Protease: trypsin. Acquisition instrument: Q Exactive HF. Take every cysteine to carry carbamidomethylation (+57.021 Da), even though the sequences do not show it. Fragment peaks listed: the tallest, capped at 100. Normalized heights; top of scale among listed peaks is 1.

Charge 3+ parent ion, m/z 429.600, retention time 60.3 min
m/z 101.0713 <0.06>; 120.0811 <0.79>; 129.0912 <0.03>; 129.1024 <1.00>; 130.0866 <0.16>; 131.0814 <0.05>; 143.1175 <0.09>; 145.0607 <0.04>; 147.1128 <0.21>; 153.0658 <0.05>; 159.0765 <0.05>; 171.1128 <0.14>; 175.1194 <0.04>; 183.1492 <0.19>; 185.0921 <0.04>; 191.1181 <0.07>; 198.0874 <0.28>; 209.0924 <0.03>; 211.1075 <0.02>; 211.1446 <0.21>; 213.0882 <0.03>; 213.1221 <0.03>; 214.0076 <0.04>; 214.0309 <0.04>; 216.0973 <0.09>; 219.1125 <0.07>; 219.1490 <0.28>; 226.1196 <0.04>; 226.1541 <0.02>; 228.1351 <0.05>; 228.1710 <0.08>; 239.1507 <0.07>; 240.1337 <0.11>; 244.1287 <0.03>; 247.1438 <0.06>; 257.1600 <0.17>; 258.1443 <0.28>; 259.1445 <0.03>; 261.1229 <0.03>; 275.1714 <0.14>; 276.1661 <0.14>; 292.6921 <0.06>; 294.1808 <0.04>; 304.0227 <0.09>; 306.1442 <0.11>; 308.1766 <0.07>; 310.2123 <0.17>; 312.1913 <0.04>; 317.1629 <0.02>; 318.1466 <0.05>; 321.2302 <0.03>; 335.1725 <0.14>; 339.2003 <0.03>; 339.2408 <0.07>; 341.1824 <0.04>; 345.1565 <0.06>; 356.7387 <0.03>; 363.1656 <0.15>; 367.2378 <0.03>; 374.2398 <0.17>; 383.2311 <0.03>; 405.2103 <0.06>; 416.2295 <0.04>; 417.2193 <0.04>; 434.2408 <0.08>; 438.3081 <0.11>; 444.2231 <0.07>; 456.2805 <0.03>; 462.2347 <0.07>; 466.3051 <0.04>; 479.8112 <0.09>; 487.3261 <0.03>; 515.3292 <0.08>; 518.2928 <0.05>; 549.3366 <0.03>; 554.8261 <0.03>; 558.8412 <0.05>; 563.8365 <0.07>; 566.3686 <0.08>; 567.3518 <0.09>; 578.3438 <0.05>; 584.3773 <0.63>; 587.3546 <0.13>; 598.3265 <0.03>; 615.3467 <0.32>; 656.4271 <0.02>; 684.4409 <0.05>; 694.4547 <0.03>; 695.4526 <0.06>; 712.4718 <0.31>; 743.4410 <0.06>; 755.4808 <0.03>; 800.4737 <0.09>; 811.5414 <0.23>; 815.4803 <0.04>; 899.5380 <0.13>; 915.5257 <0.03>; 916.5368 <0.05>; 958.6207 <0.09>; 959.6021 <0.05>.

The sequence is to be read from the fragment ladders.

At charge 3+, a precursor m/z of 429.600 gives a neutral mass of 1285.778 Da.

The y series goes from the C-terminus, and its starting value is water plus a proton (19.018):
y1 147.1128: +128.0950 = K
y2 275.1714: +128.0586 = Q
y3 374.2398: +99.0684 = V
y4 487.3261: +113.0863 = L/I
y5 584.3773: +97.0512 = P
y6 712.4718: +128.0945 = K
y7 811.5414: +99.0696 = V
y8 958.6207: +147.0793 = F
MH+ minus the last y ion: 328.16 = a gap, left open

The b series is read from the N-terminus and starts from a proton (1.007):
b2 171.1128: +170.1055 = a gap that fits A + V, or G + L/I (order open)
b3 258.1443: +87.0315 = S
b 800.4737: +542.3294 = a gap, left open

From b 258.1443, y 958.6207 and the neutral mass: 71.03 = A

That gives [gap 170.1055]SAFVKPLVQK; these steps do not settle the rest. L = Leu or Ile.

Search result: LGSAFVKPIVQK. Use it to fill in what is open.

Gap 170.1055 -> LG (170.106)
Its calculated mass is 1285.776 Da, and the precursor gives 1285.778.

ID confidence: high
Interpreted peaks:
| m/z | ion |
|---|---|
| 147.11 | y1 |
| 275.17 | y2 |
| 374.24 | y3 |
| 487.33 | y4 |
| 584.38 | y5 |
| 292.69 | y5^2+ |
| 712.47 | y6 |
| 356.74 | y6^2+ |
| 811.54 | y7 |
| 958.62 | y8 |
| 479.81 | y8^2+ |
| 515.33 | y9^2+ |
| 558.84 | y10^2+ |
| 587.35 | y11^2+ |
| 171.11 | b2 |
| 258.14 | b3 |
| 800.47 | b8 |
| 129.10 | y1-H2O |
| 130.09 | y1-NH3 |
| 257.16 | y2-H2O |
| 567.35 | y5-NH3 |
| 695.45 | y6-NH3 |
| 578.34 | y11-H2O^2+ |
| 240.13 | b3-H2O |
| 143.12 | a2 |
| 198.09 | GSA-H2O internal |
| 216.10 | GSA internal |
| 306.14 | SAF internal |
| 310.21 | PIV internal |
| 339.24 | KPI internal |
| 363.17 | GSAF internal |
| 405.21 | SAFV internal |
| 438.31 | VKPI internal |
| 101.07 | immonium Q |
| 120.08 | immonium F |